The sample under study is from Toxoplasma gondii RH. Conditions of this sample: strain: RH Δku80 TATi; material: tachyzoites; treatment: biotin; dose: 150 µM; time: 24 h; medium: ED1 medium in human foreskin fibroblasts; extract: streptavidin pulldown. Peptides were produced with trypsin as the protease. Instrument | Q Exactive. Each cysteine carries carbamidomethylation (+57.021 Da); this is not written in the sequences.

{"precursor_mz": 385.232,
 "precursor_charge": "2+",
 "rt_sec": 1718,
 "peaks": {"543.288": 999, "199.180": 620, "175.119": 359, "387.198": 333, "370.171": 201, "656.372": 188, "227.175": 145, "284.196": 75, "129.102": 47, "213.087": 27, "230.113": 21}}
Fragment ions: 175.119 (y1); 387.198 (y3); 543.288 (y5); 656.372 (y6); 227.175 (b2); 284.196 (b3); 370.171 (y3-NH3); 199.180 (a2); 213.087 (PD internal)
Peptide: LLGVPDR (99%)
Formula: C34H60N10O10; Bonds covered: 5 of 6; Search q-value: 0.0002; Measured neutral mass: 768.449 Da